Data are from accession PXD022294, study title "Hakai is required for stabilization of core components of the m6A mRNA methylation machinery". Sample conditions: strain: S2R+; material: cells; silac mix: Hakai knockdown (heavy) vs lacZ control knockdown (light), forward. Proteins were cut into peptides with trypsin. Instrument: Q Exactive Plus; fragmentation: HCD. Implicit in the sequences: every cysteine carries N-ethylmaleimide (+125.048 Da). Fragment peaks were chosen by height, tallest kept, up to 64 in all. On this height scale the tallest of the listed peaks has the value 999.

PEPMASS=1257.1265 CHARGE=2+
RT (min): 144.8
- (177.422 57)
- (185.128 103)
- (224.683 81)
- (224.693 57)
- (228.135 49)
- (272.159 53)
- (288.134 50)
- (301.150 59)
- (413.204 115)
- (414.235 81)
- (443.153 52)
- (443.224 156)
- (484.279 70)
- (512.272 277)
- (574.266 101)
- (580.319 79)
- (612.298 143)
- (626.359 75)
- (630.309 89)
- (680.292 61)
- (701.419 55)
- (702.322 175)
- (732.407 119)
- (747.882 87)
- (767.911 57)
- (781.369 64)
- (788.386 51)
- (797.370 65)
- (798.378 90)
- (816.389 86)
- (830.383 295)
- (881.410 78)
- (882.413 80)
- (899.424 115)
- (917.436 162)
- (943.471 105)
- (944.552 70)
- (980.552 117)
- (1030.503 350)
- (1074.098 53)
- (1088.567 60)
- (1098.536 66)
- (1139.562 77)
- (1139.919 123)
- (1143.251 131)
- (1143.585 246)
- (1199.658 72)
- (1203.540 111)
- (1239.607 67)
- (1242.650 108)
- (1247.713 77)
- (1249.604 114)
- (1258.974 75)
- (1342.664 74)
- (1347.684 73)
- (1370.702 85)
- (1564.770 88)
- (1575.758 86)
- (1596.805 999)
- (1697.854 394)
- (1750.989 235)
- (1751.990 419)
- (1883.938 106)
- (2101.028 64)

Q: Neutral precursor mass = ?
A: Computed: 2512.238 Da. Method: (m/z − 1.00728) × 2.

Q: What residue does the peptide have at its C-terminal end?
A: R, that is, arginine.

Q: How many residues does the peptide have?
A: The peptide has 22 residues.

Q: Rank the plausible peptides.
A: SVNLDTWTPEQVISLQQMGNSR(+10.01) [firm, 99%]

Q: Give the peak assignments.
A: 185.128 is y1 | 272.159 is y2 | 443.224 is y4 | 574.266 is y5 | 702.322 is y6 | 830.383 is y7 | 943.471 is y8 | 1030.503 is y9 | 1143.585 is y10 | 1242.650 is y11 | 1370.702 is y12 | 1596.805 is y14 | 1697.854 is y15 | 1883.938 is y16 | 301.150 is b3 | 414.235 is b4 | 630.309 is b6 | 816.389 is b7 | 917.436 is b8 | 1098.536 is y19-NH3^2+ | 612.298 is b6-H2O | 798.378 is b7-H2O | 899.424 is b8-H2O | 228.135 is int(NL) | 288.134 is int(TW)

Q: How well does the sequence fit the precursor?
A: Calculated m/z: 1257.1201; error: +5.1 ppm.

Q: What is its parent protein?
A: RE02759p (CG8243, Q8SWV3), residues 72 to 93; the same sequence is also encoded elsewhere (other genes: 1).

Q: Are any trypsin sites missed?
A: No missed sites.

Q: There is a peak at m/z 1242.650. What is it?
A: Identity of m/z 1242.650: y11 - the last 11 residues (VISLQQMGNSR), charge 1+.